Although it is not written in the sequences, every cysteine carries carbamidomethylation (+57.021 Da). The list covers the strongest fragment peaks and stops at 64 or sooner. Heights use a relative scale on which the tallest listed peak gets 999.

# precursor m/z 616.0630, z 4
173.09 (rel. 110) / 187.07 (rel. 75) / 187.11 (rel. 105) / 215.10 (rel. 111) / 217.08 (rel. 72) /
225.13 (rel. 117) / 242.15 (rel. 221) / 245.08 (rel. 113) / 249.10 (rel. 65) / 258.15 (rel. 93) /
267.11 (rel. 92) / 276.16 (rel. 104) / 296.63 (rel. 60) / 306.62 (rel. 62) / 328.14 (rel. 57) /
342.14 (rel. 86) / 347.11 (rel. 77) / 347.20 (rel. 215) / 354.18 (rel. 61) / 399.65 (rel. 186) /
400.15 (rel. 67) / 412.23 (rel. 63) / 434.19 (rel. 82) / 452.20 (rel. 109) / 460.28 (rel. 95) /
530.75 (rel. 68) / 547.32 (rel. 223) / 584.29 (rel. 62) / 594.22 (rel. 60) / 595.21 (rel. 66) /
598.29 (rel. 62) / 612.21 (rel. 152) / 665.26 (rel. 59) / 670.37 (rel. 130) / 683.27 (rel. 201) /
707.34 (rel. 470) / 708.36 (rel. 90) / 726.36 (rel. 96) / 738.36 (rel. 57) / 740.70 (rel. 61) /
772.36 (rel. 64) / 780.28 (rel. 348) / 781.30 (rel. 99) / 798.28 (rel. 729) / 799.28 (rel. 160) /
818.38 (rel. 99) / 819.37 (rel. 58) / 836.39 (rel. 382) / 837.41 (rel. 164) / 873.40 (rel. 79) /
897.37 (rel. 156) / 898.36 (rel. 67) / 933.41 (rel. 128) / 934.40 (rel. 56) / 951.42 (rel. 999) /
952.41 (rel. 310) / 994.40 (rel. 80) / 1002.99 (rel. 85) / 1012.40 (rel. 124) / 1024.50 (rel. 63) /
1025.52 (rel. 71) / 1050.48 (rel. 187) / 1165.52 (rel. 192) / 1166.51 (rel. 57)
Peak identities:
- 225.13: b(2)-NH3+
- 242.15: b(2)+
- 258.15: y(2)-NH3+
- 412.23: y(3)+
- 598.29: b(6)-H2O+
- 670.37: y(5)+
- 740.70: y(19)+++
- 772.36: b(20)+++
- 1024.50: y(17)++
- 1025.52: b(18)++
Sequence: LQTASDESYKDPTNIQSK(carb)HQK
Estimated probability: 35%
Could also be: something else (65%)
Precursor neutral mass: 2460.223 Da

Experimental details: Taxonomy: Homo sapiens. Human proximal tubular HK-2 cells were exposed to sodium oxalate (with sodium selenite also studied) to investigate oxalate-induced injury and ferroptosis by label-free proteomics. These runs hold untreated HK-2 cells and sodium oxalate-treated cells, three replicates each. Sample conditions: strain: HK-2; material: cells. Digestion enzyme: trypsin. MS/MS on Q Exactive, fragmentation by HCD.